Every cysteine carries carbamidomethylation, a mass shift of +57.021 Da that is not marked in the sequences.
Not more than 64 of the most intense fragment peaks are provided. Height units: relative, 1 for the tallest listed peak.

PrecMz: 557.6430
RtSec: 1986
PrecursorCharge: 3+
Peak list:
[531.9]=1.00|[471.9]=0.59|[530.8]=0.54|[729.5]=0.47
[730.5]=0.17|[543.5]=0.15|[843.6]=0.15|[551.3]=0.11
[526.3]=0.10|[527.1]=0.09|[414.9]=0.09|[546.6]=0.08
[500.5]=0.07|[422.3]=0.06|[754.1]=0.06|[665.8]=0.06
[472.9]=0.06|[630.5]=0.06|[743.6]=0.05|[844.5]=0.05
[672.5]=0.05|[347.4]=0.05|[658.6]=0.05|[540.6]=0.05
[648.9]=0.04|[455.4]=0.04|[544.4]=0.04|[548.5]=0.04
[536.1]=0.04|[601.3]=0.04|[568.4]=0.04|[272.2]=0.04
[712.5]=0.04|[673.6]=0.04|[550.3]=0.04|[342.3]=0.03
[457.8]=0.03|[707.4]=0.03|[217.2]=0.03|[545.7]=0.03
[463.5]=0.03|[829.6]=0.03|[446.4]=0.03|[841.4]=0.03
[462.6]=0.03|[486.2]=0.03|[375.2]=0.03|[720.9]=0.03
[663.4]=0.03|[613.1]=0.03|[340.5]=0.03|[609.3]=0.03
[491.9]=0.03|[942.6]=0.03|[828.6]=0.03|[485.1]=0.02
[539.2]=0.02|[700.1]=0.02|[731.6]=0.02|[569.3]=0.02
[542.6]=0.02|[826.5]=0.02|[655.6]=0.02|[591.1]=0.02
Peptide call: NAGVLLSGMVGEPVSIK
Probability correct: 99%
Competing matches: n/a
Modified residues: none
Molecular formula: C73H127N19O23S
Theoretical neutral mass: 1669.9073 Da
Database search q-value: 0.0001
Peak labels:
471.9	b10^2
729.5	y7
730.5	y7 iso1
543.5	y5
843.6	b9
551.3	b6-NH3
414.9	y8^2
743.6	y15^2
844.5	b9 iso1
672.5	y6
347.4	y3
455.4	b5
544.4	y5 iso1
568.4	b6
342.3	b4
446.4	y4
942.6	b10
828.6	y8

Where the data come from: Organism(s): Eubacterium limosum. Experimental condition: strain: ATCC 8486; genome: CP019962.1; material: cells; treatment: gamma-butyrobetaine as growth substrate; dose: 50 mM; medium: defined anaerobic low salt medium. Digestion was done with trypsin. Spectra from Orbitrap Fusion. The fragment scans are low resolution (about ±0.5 m/z).